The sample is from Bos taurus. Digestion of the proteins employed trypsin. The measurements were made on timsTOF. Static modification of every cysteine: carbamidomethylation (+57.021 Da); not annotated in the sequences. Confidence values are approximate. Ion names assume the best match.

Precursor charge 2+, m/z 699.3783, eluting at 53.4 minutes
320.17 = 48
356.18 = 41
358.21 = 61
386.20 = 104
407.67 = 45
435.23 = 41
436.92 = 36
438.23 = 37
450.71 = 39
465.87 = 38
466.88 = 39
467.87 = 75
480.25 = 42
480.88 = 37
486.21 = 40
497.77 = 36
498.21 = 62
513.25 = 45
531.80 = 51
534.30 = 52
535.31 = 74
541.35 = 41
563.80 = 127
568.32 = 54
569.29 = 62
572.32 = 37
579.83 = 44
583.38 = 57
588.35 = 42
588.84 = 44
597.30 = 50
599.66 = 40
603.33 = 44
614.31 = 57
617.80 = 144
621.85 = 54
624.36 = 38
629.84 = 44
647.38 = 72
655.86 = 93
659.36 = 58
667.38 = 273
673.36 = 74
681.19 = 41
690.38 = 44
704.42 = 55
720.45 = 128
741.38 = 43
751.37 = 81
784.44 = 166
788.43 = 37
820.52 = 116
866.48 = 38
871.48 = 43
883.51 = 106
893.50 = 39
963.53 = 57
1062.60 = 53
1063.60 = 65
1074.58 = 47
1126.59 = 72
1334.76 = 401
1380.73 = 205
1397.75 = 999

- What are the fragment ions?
  - 435.23: y3
- 534.30: y4
- 647.38: y5
- 784.44: y6
- 883.51: y7
- 1126.59: y9
- 563.80: y9++
- 655.86: y11++
- 386.20: b4
- 614.31: b6
- 751.37: b7
- 963.53: b9
- 866.48: y7-NH3
- 497.77: y8-H2O++
- 1062.60: y9-CH4SO
- 531.80: y9-CH4SO++
- 498.21: b5-NH3
- 597.30: b6-NH3
- 603.33: b11-H2O++
- 358.21: a4
- 690.38: p-H2O++
- 1397.75: p
- 1063.60: y9-CH4SO isotope

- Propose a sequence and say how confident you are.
  1. SALNEVHLVLM[Oxidation]R: 0.99

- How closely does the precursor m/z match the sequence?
  The calculated m/z is 699.3821, so the error is -5.4 ppm.